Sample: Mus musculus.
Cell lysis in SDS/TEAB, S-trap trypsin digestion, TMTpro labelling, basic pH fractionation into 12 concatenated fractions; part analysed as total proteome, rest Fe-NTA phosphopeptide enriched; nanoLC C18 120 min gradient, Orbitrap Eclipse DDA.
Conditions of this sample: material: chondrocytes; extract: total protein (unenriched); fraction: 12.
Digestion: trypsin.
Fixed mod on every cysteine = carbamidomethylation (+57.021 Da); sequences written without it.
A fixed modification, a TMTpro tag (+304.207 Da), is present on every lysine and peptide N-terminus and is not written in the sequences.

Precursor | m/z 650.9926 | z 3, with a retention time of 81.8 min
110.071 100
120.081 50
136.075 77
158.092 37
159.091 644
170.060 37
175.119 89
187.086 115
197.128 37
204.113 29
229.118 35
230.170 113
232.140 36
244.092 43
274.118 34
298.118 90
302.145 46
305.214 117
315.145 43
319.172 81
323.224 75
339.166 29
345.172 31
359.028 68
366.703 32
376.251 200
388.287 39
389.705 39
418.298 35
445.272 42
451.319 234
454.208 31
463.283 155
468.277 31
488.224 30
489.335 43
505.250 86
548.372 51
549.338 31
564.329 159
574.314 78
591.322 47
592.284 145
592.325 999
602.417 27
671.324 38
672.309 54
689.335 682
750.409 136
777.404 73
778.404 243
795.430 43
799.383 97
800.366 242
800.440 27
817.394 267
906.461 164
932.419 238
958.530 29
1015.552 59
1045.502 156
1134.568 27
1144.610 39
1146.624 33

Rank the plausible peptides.
1) ASEWQLDQPSWSGR 99%

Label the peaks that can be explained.
y1-NH3 at 158.09; immonium W at 159.09; y1 at 175.12; LD internal at 229.12; y2 at 232.14; DQ internal at 244.09; SW internal at 274.12; y3-NH3 at 302.15; cleaved tag at 305.21; WQ internal at 315.15; y3 at 319.17; y6²⁺ at 345.17; b1 at 376.25; b2-H2O at 445.27; b2 at 463.28; y4-NH3 at 488.22; y4 at 505.25; a3 at 564.33; b3-H2O at 574.31; y5 at 592.28; b3 at 592.33; y6-H2O at 671.32; y6-NH3 at 672.31; y6 at 689.34; a4 at 750.41; b4 at 778.40; y7-H2O at 799.38; y7-NH3 at 800.37; y7 at 817.39; b5 at 906.46; y8 at 932.42; y9 at 1045.50; b7 at 1134.57

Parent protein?
Adaptin ear-binding coat-associated protein 2 (Necap2, Q9D1J1), residues 32 to 45.

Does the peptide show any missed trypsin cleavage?
None.

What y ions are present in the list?
y1, y2, y3, y4, y5, y6, y7, y8 and y9.

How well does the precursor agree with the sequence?
Error +0.2 ppm vs. calculated m/z 650.9925.